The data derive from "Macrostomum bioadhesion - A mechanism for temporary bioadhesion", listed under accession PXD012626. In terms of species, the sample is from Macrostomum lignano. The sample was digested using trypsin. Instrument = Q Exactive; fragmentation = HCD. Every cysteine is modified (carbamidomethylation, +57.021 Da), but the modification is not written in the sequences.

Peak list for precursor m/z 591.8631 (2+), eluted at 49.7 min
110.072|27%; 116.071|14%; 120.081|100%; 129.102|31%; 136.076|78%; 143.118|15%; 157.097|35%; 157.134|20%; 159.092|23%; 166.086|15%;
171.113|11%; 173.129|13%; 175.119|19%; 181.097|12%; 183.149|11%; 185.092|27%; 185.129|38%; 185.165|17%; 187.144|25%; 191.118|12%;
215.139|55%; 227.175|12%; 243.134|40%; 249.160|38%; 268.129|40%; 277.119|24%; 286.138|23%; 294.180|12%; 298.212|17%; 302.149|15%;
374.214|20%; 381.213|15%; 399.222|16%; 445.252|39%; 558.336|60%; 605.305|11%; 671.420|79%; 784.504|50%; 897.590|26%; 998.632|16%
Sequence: SPTLLLLAAAGR - firm
PTMs: none
Chemical formula: C53H95N15O15
Error: -1.3 ppm
Matched intensity: 55%
Residues the ladder does not order: S1-P2, A9-G11
Matched peaks: 671.42 [y7], 558.34 [y6], 215.14 [TL internal], 784.50 [y8], 268.13 [b3-H2O], 445.25 [y5], 185.13 [LA internal], 157.10 [a2], 185.09 [b2], 897.59 [y9], 187.14 [TL-CO internal], 286.14 [b3], 157.13 [LA-CO internal], 374.21 [y4], 175.12 [y1], 298.21 [LLA internal], 399.22 [b4], 998.63 [y10], 381.21 [b4-H2O], 227.18 [LL internal]